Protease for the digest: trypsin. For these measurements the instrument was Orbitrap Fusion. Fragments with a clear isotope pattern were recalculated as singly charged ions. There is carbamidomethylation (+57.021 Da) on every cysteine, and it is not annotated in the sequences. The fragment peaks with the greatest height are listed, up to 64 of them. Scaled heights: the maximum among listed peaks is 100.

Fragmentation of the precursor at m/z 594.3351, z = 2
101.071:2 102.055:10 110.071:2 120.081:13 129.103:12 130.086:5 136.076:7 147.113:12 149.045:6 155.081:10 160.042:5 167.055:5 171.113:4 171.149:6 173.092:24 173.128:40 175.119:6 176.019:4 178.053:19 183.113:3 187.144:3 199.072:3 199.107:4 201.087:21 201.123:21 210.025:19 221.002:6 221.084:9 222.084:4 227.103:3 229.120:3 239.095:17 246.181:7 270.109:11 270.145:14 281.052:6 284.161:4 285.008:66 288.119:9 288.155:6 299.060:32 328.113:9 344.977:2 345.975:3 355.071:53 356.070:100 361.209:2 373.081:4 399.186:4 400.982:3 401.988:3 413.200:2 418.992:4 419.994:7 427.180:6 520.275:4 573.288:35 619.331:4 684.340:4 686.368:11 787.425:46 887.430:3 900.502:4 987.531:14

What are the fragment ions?
- y1 +K, 147.11
- y6, 520.28
- y7 +V, 619.33
- y9 +PA, 787.43
- y10 +L, 900.50
- y11 +S, 987.53
- b2 +SI, 201.12
- b3 +S, 288.16
- y1-H2O, 129.10
- y1-NH3, 130.09
- b2-H2O, 183.11
- b3-H2O, 270.15
- a2, 173.13

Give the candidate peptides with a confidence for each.
SISLPAVGTSAGK (prob. 0.99)

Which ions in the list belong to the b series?
b2 and b3.